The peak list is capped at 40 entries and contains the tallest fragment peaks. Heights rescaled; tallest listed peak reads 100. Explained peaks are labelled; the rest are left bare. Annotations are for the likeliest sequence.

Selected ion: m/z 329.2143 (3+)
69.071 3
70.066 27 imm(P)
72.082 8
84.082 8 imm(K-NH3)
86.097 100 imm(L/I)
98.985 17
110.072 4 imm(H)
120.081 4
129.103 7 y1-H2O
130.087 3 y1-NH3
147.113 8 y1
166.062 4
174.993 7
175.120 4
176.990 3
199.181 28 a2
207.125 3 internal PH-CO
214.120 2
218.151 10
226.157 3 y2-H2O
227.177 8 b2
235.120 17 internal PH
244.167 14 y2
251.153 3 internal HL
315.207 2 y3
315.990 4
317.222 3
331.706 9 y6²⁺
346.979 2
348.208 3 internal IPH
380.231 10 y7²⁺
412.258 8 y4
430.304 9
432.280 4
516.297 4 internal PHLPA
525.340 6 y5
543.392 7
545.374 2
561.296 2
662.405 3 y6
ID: IIPHLPAPK 0.99
Modified residues: none
Molecular formula: C48H80N12O10
Monoisotopic mass: 984.6120 Da
Matched intensity: 75%
Backbone bonds with an ion: 7 of 8
Measured neutral mass: 984.621 Da
Order not shown by the fragments: none

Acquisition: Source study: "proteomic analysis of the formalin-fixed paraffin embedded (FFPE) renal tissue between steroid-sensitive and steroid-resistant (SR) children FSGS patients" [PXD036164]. Organism of origin: Homo sapiens. Pediatric focal segmental glomerulosclerosis patients were compared by steroid response to find proteins and pathways linked to steroid resistance. Formalin-fixed paraffin-embedded renal biopsies from steroid-sensitive and steroid-resistant patients were profiled by label-free LC-MS/MS proteomics. The sample: material: kidney biopsy, formalin-fixed paraffin-embedded; clinical group: focal segmental glomerulosclerosis (children). Proteolysis: trypsin. Fragmentation: HCD; instrument: Q Exactive HF.